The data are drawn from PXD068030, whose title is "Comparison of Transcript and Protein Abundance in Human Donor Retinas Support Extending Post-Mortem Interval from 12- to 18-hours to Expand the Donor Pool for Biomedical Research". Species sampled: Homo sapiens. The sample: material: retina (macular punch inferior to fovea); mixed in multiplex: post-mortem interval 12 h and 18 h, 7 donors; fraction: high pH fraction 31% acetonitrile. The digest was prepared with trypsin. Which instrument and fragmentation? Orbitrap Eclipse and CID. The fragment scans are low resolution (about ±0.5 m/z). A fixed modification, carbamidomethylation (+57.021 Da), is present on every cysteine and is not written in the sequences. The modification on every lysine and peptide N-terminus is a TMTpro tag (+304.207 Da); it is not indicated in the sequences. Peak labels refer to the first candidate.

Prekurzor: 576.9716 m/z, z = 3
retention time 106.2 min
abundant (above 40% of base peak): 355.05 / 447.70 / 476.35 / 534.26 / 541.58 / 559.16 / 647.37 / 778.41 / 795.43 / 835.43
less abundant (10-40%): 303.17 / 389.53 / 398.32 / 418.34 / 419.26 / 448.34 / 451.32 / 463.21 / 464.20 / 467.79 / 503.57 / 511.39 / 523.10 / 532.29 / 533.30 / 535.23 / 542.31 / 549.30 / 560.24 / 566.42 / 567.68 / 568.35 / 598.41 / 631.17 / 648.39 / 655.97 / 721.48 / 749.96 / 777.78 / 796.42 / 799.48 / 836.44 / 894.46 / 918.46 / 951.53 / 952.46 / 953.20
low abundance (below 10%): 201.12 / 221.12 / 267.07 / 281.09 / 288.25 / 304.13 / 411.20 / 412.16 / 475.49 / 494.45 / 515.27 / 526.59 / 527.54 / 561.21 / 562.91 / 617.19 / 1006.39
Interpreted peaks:
mz,ion
288.25,y2
419.26,y3
534.26,y4
647.37,y5
778.41,y6
835.43,y7
418.34,y7++
541.58,y9++
795.43,b4
894.46,b5
951.53,b6
476.35,b6++
598.41,b8++
655.97,b9++
721.48,b10++
535.23,y4 M+1
796.42,b4 M+1
836.44,y7 M+1
952.46,b6 M+1
Possible peptides: {"VDEFVGMLDMLR": 0.99}
Mods: only the fixed ones
Formula: C70[13C]7H126N16[15N]2O22S2
Precursor error: +1.1 ppm
Intensity explained: 46%
Protein: Biogenesis of lysosome-related organelles complex 1 subunit 4 (BLOC1S4, Q9NUP1)
Observed mass: 1727.893 Da
Residues the ladder does not order: V1-E3, L11-R12